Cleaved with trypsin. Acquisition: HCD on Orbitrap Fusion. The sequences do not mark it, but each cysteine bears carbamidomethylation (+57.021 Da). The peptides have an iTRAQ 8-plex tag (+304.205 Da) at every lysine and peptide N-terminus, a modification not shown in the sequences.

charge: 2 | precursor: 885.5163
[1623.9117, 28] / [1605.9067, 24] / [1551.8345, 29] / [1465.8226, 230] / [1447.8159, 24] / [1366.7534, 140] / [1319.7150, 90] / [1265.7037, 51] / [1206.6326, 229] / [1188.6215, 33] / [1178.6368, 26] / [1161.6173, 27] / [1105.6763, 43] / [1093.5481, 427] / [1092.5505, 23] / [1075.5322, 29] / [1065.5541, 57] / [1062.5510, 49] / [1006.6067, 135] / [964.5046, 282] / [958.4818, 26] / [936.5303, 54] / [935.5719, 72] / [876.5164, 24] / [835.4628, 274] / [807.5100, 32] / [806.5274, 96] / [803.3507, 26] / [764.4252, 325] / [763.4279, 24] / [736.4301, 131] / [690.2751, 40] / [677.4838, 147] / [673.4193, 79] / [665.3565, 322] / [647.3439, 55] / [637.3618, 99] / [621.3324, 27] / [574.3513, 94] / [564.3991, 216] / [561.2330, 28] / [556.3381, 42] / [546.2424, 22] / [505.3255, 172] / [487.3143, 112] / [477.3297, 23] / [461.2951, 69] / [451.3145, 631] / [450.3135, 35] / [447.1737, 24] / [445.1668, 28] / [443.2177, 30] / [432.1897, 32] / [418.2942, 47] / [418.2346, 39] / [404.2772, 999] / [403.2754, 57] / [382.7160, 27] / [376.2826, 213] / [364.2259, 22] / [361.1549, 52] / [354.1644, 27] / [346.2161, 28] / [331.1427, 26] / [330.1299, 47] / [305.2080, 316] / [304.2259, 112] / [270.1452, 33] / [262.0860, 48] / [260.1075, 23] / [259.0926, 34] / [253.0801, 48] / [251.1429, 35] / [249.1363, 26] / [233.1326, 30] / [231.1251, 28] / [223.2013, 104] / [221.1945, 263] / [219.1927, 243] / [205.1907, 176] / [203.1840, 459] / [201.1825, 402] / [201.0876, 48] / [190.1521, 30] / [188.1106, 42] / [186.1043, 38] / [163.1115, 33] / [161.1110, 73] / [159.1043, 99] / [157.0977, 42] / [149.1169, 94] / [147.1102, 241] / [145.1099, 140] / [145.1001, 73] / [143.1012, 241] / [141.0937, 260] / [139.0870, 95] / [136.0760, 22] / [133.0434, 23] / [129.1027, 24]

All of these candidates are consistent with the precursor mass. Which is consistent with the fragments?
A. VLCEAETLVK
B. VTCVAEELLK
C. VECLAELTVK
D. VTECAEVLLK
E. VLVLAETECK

Best fit: B
Compare the matched b and y ions: 4 for A, 18 for B, 4 for C, 10 for D and 4 for E.

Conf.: 0.99
Explained peaks: 133.0434 (C(cam) immonium), 201.0876 (AE internal), 259.0926 (EE internal), 260.1075 (CV internal), 262.0860 (TC internal), 330.1299 (AEE internal), 331.1427 (CVA internal), 361.1549 (TCV internal), 376.2826 (a1), 404.2772 (b1), 432.1897 (TCVA internal), 451.3145 (y1), 477.3297 (a2), 487.3143 (b2-H2O), 505.3255 (b2), 564.3991 (y2), 637.3618 (a3), 647.3439 (b3-H2O), 665.3565 (b3), 677.4838 (y3), 736.4301 (a4), 764.4252 (b4), 806.5274 (y4), 835.4628 (b5), 876.5164 (parent-H2O(2+)), 935.5719 (y5), 964.5046 (b6), 1006.6067 (y6), 1065.5541 (a7), 1075.5322 (b7-H2O), 1093.5481 (b7), 1105.6763 (y7), 1178.6368 (a8), 1188.6215 (b8-H2O), 1206.6326 (b8), 1265.7037 (y8), 1319.7150 (b9), 1366.7534 (y9)